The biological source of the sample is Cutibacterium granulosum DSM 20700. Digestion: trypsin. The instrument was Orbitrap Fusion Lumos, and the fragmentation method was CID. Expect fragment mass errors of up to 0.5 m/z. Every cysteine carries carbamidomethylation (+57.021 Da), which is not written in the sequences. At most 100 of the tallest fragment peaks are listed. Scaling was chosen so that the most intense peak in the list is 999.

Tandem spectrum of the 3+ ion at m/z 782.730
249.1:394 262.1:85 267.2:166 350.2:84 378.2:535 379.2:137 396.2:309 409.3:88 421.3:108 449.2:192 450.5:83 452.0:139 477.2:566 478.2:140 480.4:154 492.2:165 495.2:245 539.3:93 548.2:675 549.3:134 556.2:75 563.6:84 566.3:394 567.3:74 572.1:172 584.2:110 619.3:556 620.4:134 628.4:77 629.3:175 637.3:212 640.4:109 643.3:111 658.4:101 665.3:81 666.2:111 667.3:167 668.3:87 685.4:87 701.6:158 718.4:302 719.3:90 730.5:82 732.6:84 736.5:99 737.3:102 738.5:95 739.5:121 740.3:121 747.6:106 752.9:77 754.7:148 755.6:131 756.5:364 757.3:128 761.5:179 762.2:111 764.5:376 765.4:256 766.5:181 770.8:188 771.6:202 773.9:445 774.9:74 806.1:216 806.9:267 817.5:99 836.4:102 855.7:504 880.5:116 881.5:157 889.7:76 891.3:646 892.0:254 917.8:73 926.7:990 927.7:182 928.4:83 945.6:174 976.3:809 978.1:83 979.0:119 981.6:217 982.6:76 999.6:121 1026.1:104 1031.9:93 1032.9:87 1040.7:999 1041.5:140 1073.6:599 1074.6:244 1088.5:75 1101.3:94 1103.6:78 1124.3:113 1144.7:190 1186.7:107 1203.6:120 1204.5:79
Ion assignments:
- 492.2: y4
- 629.3: y5 +H
- 945.6: y8 +GMQ
- 1073.6: y10 +GA
- 1186.7: y11 +I
- 756.5: y14²⁺ +STH
- 806.1: y15²⁺ +V
- 855.7: y16²⁺ +V
- 891.3: y17²⁺ +A
- 926.7: y18²⁺ +A
- 976.3: y19²⁺ +V
- 1040.7: y20²⁺ +E
- 267.2: b2 +EH
- 396.2: b3 +E
- 495.2: b4 +V
- 566.3: b5 +A
- 736.5: b7 +AV
- 701.6: b14²⁺
- 249.1: b2-H2O
- 378.2: b3-H2O
- 477.2: b4-H2O
- 548.2: b5-H2O
- 718.4: b7-H2O
- 817.5: b8-H2O
- 628.4: b12-H2O²⁺
- 619.3: b6-H2O or b18³⁺
- 637.3: b6 or b12²⁺
- 379.2: b3-H2O 13C
- 478.2: b4-H2O 13C
- 549.3: b5-H2O 13C
- 567.3: b5 13C
- 719.3: b7-H2O 13C
- 1074.6: y10 13C
Candidate: EHEVAAVVSTHIGAGMQHTIMK
Match confidence: 0.99
Elemental formula: C100H164N30O31S2 | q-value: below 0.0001 | Neutral mass: 2345.168 Da